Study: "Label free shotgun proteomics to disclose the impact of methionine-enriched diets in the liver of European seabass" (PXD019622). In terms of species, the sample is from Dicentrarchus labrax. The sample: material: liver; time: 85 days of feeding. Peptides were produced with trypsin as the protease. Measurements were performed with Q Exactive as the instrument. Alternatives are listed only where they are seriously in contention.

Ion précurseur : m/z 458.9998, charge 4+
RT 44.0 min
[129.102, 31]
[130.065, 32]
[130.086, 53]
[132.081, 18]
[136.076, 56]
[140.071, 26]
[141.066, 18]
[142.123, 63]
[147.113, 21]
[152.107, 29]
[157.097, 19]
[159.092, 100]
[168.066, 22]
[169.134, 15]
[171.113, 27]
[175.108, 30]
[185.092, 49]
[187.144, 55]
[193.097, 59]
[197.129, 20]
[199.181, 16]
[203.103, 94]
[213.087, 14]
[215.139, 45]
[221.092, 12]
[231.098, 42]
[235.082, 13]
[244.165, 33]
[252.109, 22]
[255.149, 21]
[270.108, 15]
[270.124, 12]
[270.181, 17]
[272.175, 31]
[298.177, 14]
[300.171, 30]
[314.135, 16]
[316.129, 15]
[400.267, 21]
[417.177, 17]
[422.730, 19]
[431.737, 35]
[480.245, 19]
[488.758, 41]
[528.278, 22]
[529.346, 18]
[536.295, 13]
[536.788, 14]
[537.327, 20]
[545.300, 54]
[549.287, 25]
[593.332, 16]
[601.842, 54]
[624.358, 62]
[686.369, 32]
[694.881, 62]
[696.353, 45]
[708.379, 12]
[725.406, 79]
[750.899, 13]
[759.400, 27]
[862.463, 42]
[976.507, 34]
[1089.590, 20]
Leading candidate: LTTEWLLNHTSHRPK 99%
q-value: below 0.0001 | Residues the ladder does not order: L1-T2
Peaks accounted for:
[129.102, 31] "y_1-H2O+"
[130.065, 32] "unknown"
[130.086, 53] "y_1-NH3+"
[132.081, 18] "unknown"
[136.076, 56] "unknown"
[140.071, 26] "unknown"
[141.066, 18] "unknown"
[142.123, 63] "unknown"
[147.113, 21] "y_1+"
[152.107, 29] "unknown"
[157.097, 19] "unknown"
[159.092, 100] "immonium W"
[168.066, 22] "unknown"
[169.134, 15] "unknown"
[171.113, 27] "unknown"
[175.108, 30] "int. TT-CO"
[185.092, 49] "int. TT-H2O"
[187.144, 55] "a_2+"
[193.097, 59] "unknown"
[197.129, 20] "b_2-H2O+"
[199.181, 16] "unknown"
[203.103, 94] "int. TT"
[213.087, 14] "int. TE-H2O"
[215.139, 45] "b_2+"
[221.092, 12] "unknown"
[231.098, 42] "int. TE"
[235.082, 13] "unknown"
[244.165, 33] "y_2+"
[252.109, 22] "int. NH"
[255.149, 21] "unknown"
[270.108, 15] "unknown"
[270.124, 12] "unknown"
[270.181, 17] "unknown"
[272.175, 31] "int. WL-CO"
[298.177, 14] "b_3-H2O+"
[300.171, 30] "int. WL"
[314.135, 16] "unknown"
[316.129, 15] "int. EW"
[400.267, 21] "y_3+"
[417.177, 17] "int. TEW"
[422.730, 19] "y_7-H2O++"
[431.737, 35] "y_7++"
[480.245, 19] "y_8-NH3++"
[488.758, 41] "y_8++"
[528.278, 22] "unknown"
[529.346, 18] "unknown"
[536.295, 13] "y_9-H2O++"
[536.788, 14] "y_9-NH3++"
[537.327, 20] "y_4+"
[545.300, 54] "y_9++"
[549.287, 25] "unknown"
[593.332, 16] "y_10-NH3++"
[601.842, 54] "y_10++"
[624.358, 62] "y_5+"
[686.369, 32] "y_11-NH3++"
[694.881, 62] "y_11++"
[696.353, 45] "unknown"
[708.379, 12] "y_6-NH3+"
[725.406, 79] "y_6+"
[750.899, 13] "unknown"
[759.400, 27] "y_12++"
[862.463, 42] "y_7+"
[976.507, 34] "y_8+"
[1089.590, 20] "y_9+"